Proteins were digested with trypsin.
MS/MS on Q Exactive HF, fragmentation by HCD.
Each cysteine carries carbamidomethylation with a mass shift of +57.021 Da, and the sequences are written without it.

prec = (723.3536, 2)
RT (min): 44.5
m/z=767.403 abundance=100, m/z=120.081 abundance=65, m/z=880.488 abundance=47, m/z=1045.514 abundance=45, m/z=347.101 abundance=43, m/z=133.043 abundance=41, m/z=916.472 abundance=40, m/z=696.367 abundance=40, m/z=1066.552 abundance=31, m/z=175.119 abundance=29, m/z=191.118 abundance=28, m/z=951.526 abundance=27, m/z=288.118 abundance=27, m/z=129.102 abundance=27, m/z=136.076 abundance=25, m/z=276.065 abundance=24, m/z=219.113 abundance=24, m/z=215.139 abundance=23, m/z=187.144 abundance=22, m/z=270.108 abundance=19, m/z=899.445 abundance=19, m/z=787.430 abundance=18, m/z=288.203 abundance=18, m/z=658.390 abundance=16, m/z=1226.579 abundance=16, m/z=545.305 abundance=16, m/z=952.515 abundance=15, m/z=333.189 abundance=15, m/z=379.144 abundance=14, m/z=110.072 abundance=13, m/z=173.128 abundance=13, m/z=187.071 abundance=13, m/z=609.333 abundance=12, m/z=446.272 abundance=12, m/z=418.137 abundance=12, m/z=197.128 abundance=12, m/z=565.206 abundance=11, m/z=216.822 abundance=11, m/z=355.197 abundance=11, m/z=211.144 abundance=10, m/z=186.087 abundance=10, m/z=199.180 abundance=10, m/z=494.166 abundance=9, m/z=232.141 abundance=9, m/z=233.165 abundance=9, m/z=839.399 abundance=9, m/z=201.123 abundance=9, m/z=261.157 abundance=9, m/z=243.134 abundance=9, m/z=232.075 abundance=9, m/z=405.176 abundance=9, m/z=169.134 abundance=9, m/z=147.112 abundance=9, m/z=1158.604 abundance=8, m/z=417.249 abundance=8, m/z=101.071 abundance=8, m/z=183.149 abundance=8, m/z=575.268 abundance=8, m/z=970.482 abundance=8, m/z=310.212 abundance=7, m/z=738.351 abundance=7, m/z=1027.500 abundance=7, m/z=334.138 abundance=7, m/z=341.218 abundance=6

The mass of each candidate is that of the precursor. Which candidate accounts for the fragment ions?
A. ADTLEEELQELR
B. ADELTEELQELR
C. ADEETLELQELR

A
Match counts for b and y ions: 11 for A, 8 for B and 7 for C.

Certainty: very likely
Matched peaks: 101.07 (immonium Q) | 175.12 (y1) | 187.07 (b2) | 270.11 (b3-H2O) | 288.12 (b3) | 288.20 (y2) | 417.25 (y3) | 545.31 (y4) | 658.39 (y5) | 787.43 (y6) | 899.45 (y7-NH3) | 916.47 (y7) | 1027.50 (y8-H2O) | 1045.51 (y8) | 1158.60 (y9)
Another precursor seems to contribute: FACDAIASYLTGR, charge 2, m/z 722.85; its peaks: 219.11 (b2) | 232.14 (y2) | 333.19 (y3) | 379.14 (b3) | 446.27 (y4) | 494.17 (b4) | 565.21 (b5) | 609.33 (y5) | 696.37 (y6) | 767.40 (y7) | 880.49 (y8) | 951.53 (y9) | 1066.55 (y10) | 1226.58 (y11)